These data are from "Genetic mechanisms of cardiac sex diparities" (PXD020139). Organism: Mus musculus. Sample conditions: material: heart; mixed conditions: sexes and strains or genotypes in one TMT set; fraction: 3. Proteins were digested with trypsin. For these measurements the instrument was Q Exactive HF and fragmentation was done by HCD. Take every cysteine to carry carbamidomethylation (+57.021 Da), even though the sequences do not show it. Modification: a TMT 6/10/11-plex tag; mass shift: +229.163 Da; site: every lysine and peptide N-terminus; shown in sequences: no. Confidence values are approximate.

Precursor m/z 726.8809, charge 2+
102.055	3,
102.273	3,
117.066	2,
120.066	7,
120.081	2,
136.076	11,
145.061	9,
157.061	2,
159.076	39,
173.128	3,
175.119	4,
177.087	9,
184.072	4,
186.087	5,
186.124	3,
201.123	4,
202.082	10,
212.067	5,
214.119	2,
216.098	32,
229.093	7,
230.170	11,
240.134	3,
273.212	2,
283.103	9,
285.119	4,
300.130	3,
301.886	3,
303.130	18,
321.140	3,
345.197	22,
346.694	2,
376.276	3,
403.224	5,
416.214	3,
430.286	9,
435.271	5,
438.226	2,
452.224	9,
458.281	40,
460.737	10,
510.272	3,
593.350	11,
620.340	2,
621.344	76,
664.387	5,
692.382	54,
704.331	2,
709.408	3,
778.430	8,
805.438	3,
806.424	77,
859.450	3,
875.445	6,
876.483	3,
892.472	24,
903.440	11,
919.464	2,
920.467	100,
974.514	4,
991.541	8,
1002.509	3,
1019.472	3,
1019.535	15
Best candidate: DLYANNVLSGGT, almost certain
Modifications: only the fixed ones
Molecular formula: C60[13C]4H102N15[15N]O22
Calculated mass: 1451.7459 Da
Precursor error: +0.9 ppm
Matched intensity: 86%
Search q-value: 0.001
Peaks accounted for: 102.055 = y1-H2O, 117.066 = internal-SG-CO, 120.066 = y1, 136.076 = Y immonium, 145.061 = internal-SG, 159.076 = y2-H2O, 173.128 = internal-LS-CO, 177.087 = y2, 184.072 = internal-SGG-H2O, 186.087 = internal-AN, 186.124 = internal-NV-CO, 201.123 = internal-LS, 202.082 = internal-SGG, 214.119 = internal-NV, 216.098 = y3-H2O, 229.093 = internal-NN, 230.170 = tag ion, 300.130 = internal-ANN, 303.130 = y4-H2O, 321.140 = y4, 345.197 = b1, 416.214 = y5-H2O, 430.286 = a2, 458.281 = b2, 593.350 = a3, 621.344 = b3, 664.387 = a4, 692.382 = b4, 778.430 = a5, 806.424 = b5, 892.472 = a6, 903.440 = b6-NH3, 920.467 = b6, 991.541 = a7, 1002.509 = b7-NH3, 1019.535 = b7